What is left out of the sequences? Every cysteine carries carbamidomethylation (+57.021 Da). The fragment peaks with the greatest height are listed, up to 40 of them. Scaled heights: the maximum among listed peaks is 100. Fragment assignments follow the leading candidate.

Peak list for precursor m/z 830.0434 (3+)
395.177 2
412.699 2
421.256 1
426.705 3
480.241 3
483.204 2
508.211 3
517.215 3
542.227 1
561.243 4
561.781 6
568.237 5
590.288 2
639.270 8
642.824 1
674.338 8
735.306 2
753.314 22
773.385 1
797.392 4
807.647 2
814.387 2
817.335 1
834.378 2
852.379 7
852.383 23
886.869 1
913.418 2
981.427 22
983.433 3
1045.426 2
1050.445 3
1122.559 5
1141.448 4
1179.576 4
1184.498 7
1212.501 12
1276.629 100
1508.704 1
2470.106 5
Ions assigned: [(421.256, "y(3) +VFR"), (797.392, "y(6) +NFD"), (1122.559, "y(9) +PLD"), (561.781, "y(9)++"), (1179.576, "y(10) +G"), (590.288, "y(10)++"), (1276.629, "y(11) +P"), (674.338, "y(12)++ +A"), (568.237, "b(5)"), (639.270, "b(6) +A"), (753.314, "b(7) +N"), (852.383, "b(8) +V"), (981.427, "b(9) +E"), (1141.448, "b(10) +C"), (1212.501, "b(11) +A"), (735.306, "b(7)-H2O"), (834.378, "b(8)-H2O"), (1184.498, "a(11)"), (480.241, "int(PGPLD)")]
Best candidate: HETAEANVECAPGPLDNFDVFR (0.99)
Calculated monoisotopic mass: 2487.1125 Da; Explained intensity: 82%; Cleavages seen: 11 of 21; Source protein: Kininogen (LOC106584303, A0A1S3PBB7); Protein positions: 245-266; Precursor neutral mass: 2487.108 Da; Order not shown by the fragments: H1-E5, P14-D16, N17-D19, V20-R22

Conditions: Proteolysis was carried out with trypsin. Spectra from timsTOF Pro.